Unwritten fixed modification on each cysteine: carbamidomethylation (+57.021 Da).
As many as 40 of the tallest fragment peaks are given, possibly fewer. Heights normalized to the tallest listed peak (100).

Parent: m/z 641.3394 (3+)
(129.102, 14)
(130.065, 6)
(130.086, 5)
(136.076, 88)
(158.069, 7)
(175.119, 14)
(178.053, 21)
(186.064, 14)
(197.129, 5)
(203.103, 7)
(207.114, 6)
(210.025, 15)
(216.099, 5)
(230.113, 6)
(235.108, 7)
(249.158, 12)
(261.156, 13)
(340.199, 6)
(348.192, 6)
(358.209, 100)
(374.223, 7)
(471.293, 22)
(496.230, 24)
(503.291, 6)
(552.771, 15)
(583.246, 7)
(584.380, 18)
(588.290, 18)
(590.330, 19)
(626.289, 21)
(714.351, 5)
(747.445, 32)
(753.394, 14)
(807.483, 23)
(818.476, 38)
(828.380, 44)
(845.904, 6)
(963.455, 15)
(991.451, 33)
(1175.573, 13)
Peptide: EARDELNYLAYIIPGGK [99%]
Calculated monoisotopic mass: 1920.9945 Da
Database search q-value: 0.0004
Source protein: Conditioned medium factor receptor 1 (cmfB, Q9U641)
Position in protein: 302-318
Organism: Dictyostelium discoideum
Stretches of unproven order: E1-L6, G15-K17
Assignments: 358.209 y4, 136.076 imm(Y), 828.380 b7, 818.476 y8, 991.451 b8, 747.445 y7, 496.230 b8^2+, 471.293 y5, 584.380 y6, 588.290 b10^2+, 963.455 a8, 552.771 b9^2+, 129.102 y1-H2O, 1175.573 b10, 261.156 y3, 235.108 internal-AY, 374.223 y7^2+, 583.246 b5-H2O, 207.114 internal-AY-CO, 340.199 y4-H2O, 348.192 internal-YLA, 714.351 b6, 130.086 y1-NH3

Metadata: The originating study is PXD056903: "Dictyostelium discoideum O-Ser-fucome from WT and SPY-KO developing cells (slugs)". organism=Dictyostelium discoideum. The sample: strain: AX3; genotype: wild type; treatment: immunoprecipitation with anti-O-Ser-fucose antibody; extract: anti-FOS immunoprecipitate. For digestion, trypsin was used. MS instrument: Q Exactive Plus | fragmentation: HCD.